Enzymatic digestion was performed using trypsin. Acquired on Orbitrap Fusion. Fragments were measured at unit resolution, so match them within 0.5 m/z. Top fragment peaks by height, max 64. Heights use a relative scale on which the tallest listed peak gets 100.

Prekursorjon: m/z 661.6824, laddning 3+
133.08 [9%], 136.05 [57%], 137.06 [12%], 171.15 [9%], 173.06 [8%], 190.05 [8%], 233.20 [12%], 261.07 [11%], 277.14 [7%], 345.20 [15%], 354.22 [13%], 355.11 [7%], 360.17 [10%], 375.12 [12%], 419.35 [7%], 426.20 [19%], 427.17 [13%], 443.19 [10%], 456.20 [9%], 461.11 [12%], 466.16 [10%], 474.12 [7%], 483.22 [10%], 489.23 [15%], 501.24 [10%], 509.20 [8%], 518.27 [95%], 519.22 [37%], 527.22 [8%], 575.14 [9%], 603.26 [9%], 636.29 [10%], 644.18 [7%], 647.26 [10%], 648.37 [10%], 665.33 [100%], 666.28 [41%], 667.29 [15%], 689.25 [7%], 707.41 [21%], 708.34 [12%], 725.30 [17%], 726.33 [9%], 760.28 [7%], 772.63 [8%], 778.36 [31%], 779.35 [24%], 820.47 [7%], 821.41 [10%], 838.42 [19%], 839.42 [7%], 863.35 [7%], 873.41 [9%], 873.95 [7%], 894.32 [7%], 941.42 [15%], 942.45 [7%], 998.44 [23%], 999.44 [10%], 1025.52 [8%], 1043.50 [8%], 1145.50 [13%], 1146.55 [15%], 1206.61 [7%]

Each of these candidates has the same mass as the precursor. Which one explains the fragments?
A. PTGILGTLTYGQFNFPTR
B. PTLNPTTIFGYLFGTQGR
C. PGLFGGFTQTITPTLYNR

Best fit: B
The counts of b and y ions that match are 1 for A, 12 for B and 3 for C.

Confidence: near certain, 99%
Peak assignments: 136.05 Imm-Y | 171.15 a2 | 360.17 y3 | 426.20 b4 | 443.19 y4-H2O | 461.11 y4 | 501.24 y5-NH3 | 518.27 y5 | 519.22 y5 isotope | 603.26 b11 2+ | 647.26 y6-H2O | 665.33 y6 | 666.28 y6 isotope | 707.41 b7-H2O | 725.30 b7 | 726.33 b7 isotope | 760.28 y7-H2O | 778.36 y7 | 820.47 b8-H2O | 821.41 b8-NH3 | 838.42 b8 | 839.42 b8 isotope | 941.42 y8 | 942.45 y8 isotope | 998.44 y9 | 999.44 y9 isotope | 1025.52 b10-NH3 | 1145.50 y10